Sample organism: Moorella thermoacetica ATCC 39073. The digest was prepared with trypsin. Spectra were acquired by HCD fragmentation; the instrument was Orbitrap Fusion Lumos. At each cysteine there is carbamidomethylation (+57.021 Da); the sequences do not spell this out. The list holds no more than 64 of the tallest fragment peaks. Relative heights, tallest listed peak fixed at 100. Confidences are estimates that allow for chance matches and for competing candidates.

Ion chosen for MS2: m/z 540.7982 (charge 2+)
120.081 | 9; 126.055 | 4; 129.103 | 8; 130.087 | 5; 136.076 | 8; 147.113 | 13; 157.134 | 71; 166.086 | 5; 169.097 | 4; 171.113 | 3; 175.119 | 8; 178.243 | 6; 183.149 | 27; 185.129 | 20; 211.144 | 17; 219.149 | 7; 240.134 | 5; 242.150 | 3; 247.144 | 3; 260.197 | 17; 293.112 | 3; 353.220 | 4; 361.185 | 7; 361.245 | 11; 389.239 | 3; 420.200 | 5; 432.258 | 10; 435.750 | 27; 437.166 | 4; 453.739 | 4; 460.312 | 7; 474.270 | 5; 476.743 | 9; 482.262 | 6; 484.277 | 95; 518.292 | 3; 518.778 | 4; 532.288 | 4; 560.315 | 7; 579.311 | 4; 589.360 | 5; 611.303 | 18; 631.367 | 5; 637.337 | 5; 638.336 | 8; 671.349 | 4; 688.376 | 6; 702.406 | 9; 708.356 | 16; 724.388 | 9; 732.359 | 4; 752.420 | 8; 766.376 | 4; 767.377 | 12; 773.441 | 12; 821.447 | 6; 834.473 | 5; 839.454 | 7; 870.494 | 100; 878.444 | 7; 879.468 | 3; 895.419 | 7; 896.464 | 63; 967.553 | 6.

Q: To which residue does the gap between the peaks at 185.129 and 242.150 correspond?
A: For a gap of 57.021, the match is glycine (G), with residue mass 57.021.

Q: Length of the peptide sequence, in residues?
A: 10 residues long.

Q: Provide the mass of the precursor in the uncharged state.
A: Subtract 1.00728 from the m/z and multiply the result by 2: 1079.582 Da.

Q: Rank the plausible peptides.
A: ALGSYEVTLK
Certainty: highly likely, 90%
Runners-up: -

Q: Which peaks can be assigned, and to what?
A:
ion	m/z
a2	157.134
b2	185.129
y2	260.197
y1	147.113
y3	361.245
y6	752.420
y1-H2O	129.103
immonium Y	136.076
y7	839.454
y4	460.312
y7-H2O	821.447
y1-NH3	130.087
y5	589.360
p-NH3^2+	532.288
internal-GSYE	437.166
b3	242.150
Likely interfering peptide: IPPAALEEIK (2+, m/z 540.82): b2 211.144, y3 389.239, y5 631.367, y6 702.406, y7 773.441, y8 870.494, y9 967.553